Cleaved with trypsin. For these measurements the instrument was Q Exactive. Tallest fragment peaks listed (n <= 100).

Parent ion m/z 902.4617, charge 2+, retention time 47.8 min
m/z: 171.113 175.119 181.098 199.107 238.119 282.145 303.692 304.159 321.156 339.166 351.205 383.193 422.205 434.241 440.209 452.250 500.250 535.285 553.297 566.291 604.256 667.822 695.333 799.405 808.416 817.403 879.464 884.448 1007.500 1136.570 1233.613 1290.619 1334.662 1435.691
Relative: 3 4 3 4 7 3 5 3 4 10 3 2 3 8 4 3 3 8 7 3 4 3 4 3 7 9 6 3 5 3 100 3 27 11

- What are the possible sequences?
  IGPTTTPEQALEYVER
Match confidence: confident

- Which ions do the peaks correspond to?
  b2: 171.113
y1: 175.119
internal-PT-H2O: 181.098
internal-PT: 199.107
y2: 304.159
b4-H2O: 351.205
b5-H2O: 452.250
b6-H2O: 553.297
y4: 566.291
y11++: 667.822
y5: 695.333
y6: 808.416
y14++: 817.403
y7: 879.464
y8: 1007.500
y9: 1136.570
y10: 1233.613
y11: 1334.662
y12: 1435.691